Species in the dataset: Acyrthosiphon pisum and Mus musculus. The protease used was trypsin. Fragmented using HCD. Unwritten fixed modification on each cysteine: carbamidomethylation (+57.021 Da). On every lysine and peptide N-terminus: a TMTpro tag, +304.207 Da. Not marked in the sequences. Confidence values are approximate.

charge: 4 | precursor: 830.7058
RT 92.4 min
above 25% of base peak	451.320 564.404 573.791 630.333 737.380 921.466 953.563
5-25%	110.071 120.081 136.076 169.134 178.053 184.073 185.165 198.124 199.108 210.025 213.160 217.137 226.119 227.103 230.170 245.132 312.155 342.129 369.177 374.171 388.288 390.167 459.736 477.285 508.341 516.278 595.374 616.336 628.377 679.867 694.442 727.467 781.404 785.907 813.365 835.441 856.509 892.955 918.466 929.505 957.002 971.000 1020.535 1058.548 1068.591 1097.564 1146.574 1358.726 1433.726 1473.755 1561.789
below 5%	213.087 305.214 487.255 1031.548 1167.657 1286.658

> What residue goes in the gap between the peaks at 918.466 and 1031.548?
It works out to 113.082, which fits leucine or isoleucine (L/I) (residue mass 113.084).

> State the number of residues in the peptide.
The peptide has 24 residues.

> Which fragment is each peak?
- imm H, 110.071
- imm F, 120.081
- imm Y, 136.076
- internal LV-CO, 185.165
- internal PE-CO, 199.108
- internal DP, 213.087
- internal LV, 213.160
- internal PE, 227.103
- intact tag, 305.214
- internal VDP, 312.155
- internal DPE, 342.129
- internal PVDG, 369.177
- internal PEY, 390.167
- y1, 451.320
- b5++, 459.736
- y5++, 477.285
- b6++, 516.278
- y2, 564.404
- b7++, 573.791
- b8++, 630.333
- b9++, 679.867
- y3, 727.467
- b10++, 737.380
- b4, 781.404
- b11++, 785.907
- b12++, 835.441
- y4, 856.509
- b13++, 892.955
- b5, 918.466
- b14++, 921.466
- y5, 953.563
- b15++, 971.000
- b16++, 1020.535
- b6, 1031.548
- y6, 1068.591
- b7, 1146.574
- y7, 1167.657
- b9, 1358.726
- b10, 1473.755

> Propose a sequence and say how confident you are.
1) DFVDHIDLVDPVDGVVLVDPEYLK [firm]

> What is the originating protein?
Beta-arrestin-1 (Arrb1, Q8BWG8, Mus musculus), residues 26 to 49.

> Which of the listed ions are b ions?
b4, b5, b6, b7, b8, b9, b10, b11, b12, b13, b14, b15 and b16.